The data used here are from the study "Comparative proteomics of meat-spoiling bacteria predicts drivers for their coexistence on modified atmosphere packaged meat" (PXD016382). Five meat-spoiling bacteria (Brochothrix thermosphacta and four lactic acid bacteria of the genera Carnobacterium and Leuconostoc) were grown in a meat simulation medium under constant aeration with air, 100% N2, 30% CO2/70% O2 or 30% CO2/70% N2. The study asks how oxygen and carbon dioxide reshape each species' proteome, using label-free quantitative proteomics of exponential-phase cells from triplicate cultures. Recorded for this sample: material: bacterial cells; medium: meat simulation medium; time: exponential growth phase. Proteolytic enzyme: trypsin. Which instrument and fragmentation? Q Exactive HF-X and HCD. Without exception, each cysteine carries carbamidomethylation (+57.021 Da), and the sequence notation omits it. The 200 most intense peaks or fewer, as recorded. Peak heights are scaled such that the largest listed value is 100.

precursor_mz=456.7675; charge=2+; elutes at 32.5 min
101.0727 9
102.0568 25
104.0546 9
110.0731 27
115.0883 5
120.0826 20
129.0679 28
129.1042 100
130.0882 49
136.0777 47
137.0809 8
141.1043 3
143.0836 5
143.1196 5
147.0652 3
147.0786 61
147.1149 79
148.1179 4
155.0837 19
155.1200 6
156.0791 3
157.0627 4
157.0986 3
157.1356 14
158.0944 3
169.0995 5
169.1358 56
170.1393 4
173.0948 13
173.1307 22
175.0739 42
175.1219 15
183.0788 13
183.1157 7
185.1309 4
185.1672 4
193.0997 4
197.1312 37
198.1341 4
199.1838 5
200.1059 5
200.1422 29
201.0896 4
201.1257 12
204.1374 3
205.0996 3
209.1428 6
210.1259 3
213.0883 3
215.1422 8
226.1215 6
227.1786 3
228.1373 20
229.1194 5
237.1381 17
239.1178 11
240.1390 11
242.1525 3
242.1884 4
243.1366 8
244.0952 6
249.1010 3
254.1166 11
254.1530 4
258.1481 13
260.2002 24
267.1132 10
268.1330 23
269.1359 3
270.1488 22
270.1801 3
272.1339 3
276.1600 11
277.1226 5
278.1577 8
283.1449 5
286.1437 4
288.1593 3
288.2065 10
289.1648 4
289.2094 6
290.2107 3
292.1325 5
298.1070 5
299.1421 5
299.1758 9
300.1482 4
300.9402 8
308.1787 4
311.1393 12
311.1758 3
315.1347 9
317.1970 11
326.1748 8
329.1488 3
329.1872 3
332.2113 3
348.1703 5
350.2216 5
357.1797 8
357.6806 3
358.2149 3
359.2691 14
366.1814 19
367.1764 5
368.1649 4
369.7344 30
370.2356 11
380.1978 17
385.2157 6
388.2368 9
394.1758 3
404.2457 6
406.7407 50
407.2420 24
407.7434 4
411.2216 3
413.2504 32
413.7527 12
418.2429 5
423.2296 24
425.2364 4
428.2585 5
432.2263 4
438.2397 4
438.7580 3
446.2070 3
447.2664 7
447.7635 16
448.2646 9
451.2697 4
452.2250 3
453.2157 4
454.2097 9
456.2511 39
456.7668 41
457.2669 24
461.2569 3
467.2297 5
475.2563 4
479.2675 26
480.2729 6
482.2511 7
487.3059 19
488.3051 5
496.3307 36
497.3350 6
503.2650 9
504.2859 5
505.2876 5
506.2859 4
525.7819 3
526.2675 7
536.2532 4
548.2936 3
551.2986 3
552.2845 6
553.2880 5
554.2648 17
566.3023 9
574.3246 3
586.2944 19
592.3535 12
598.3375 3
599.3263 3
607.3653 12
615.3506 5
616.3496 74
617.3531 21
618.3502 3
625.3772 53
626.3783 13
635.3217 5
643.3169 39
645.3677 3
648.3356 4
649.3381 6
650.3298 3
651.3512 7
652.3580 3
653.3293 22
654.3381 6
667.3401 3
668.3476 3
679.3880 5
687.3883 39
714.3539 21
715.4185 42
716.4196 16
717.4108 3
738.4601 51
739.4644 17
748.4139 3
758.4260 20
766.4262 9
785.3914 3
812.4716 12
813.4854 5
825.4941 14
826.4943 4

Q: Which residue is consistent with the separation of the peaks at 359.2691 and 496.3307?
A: Peak-to-peak difference 137.0616; matches histidine (H), residue mass 137.0589.

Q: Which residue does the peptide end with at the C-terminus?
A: Lysine, symbol K.

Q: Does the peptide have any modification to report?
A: Negative.

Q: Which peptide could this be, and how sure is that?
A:
1) SSLEHVLK, 0.99

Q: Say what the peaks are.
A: y1 (147.11), y2 (260.20), y3 (359.27), y4 (496.33), y5 (625.38), y6 (738.46), y6++ (369.73), y7 (825.49), y7++ (413.25), b2 (175.07), b3 (288.16), b5 (554.26), b6 (653.33), b7 (766.43), y1-H2O (129.10), y1-NH3 (130.09), y2-H2O (242.19), y5-H2O (607.37), y7-H2O++ (404.25), b2-H2O (157.06), b3-H2O (270.15), b5-H2O (536.25), b6-H2O (635.32), b7-H2O (748.41), a2 (147.08), a5 (526.27), parent-H2O++ (447.76), parent++ (456.77), internal EHV-H2O (348.17), internal HVL (350.22), internal EHV (366.18), internal LEH (380.20), internal SLEH (467.23), internal LEHV (479.27), imm E (102.06), imm H (110.07), y1 isotope (148.12), y6++ isotope (370.24), y7++ isotope (413.75), parent-H2O++ isotope (448.26), parent++ isotope (457.27), internal LEHV isotope (480.27), y4 isotope (497.34), y5 isotope (626.38), b6 isotope (654.34), y6 isotope (739.46), y7 isotope (826.49)

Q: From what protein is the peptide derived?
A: Ribonuclease P protein component (rnpA, A0A1D2JZ89, Brochothrix thermosphacta), residues 101 to 108.